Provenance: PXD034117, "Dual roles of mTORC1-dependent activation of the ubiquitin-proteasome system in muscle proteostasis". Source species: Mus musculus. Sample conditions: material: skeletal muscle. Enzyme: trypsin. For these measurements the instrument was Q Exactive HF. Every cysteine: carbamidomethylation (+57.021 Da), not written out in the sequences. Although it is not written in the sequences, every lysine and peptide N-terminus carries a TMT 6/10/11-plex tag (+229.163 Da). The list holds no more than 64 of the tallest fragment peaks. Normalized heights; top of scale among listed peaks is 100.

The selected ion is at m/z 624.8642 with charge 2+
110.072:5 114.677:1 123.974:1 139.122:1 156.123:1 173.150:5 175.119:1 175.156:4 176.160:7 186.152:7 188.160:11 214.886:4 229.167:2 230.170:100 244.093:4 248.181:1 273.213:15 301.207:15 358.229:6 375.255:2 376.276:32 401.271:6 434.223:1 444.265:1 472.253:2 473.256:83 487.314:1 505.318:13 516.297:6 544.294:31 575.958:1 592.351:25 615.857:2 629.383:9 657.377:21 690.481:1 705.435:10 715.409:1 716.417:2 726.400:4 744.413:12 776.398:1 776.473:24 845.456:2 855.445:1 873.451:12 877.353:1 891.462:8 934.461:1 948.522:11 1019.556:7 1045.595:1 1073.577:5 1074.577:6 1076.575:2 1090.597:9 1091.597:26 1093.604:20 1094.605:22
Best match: AGDALSEK
Confidence: 99%
Chemical formula: C48[13C]8H95N11[15N]2O18 | Bonds covered: 7 of 7 | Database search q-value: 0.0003 | From protein: Nebulin (Neb, A0A571BF58) | Taxon: Mus musculus | Stretches of unproven order: none
Peaks accounted for:
- 376.28: y1
- 505.32: y2
- 592.35: y3
- 705.44: y4
- 776.47: y5
- 948.52: y7
- 301.21: b1
- 358.23: b2
- 473.26: b3
- 544.29: b4
- 657.38: b5
- 744.41: b6
- 873.45: b7
- 726.40: b6-H2O
- 855.45: b7-H2O
- 273.21: a1
- 516.30: a4
- 629.38: a5
- 716.42: a6
- 845.46: a7
- 615.86: precursor-H2O(2+)
- 244.09: internal GDA
- 230.17: whole tag